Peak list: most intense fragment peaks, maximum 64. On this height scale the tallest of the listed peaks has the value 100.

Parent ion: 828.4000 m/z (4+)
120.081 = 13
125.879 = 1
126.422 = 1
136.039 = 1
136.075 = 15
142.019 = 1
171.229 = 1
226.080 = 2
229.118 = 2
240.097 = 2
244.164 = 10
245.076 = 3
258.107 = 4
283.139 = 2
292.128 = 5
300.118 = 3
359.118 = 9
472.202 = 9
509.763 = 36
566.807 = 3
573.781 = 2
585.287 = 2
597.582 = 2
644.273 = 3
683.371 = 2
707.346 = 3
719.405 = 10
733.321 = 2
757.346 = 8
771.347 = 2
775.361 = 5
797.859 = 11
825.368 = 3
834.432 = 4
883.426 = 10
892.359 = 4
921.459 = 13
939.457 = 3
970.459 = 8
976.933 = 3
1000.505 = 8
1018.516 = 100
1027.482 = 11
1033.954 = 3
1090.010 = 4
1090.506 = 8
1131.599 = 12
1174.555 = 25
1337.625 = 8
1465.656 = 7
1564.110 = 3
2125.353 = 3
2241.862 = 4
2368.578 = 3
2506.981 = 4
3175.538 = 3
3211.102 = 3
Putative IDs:
* VFVHGDDLSGFYQEIDEN(+0.98)ILPSDFGGTLPK (uncertain)
* VFVHGDDLSGFYQEIDENILPSDFGGTLPK selected as M+1 (outside chance)
Protein: Retinaldehyde-binding protein 1 (RLBP1, P12271)
Fragment matches under the best match:
120.081 = 13 imm F
125.879 = 1 ?
126.422 = 1 ?
136.039 = 1 ?
136.075 = 15 imm Y
142.019 = 1 ?
171.229 = 1 ?
226.080 = 2 ?
229.118 = 2 int DL
240.097 = 2 int QE-18
244.164 = 10 y2
245.076 = 3 int DE
258.107 = 4 int QE
283.139 = 2 ?
292.128 = 5 int YQ
300.118 = 3 int PSD
359.118 = 9 ?
472.202 = 9 ?
509.763 = 36 y10(2+)
566.807 = 3 ?
573.781 = 2 ?
585.287 = 2 ?
597.582 = 2 ?
644.273 = 3 ?
683.371 = 2 ?
707.346 = 3 ?
719.405 = 10 y7
733.321 = 2 ?
757.346 = 8 ?
771.347 = 2 ?
775.361 = 5 ?
797.859 = 11 b14(2+)
825.368 = 3 ?
834.432 = 4 y8
883.426 = 10 b8
892.359 = 4 ?
921.459 = 13 y9
939.457 = 3 ?
970.459 = 8 b9
976.933 = 3 ?
1000.505 = 8 y10-18
1018.516 = 100 y10
1027.482 = 11 b10
1033.954 = 3 b18(2+)
1090.010 = 4 ?
1090.506 = 8 ?
1131.599 = 12 y11
1174.555 = 25 b11
1337.625 = 8 b12
1465.656 = 7 b13
1564.110 = 3 ?
2125.353 = 3 ?
2241.862 = 4 ?
2368.578 = 3 ?
2506.981 = 4 ?
3175.538 = 3 ?
3211.102 = 3 ?

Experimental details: The sample analysed here came from Homo sapiens. The proteins were cleaved with trypsin. MS/MS fragmentation: HCD.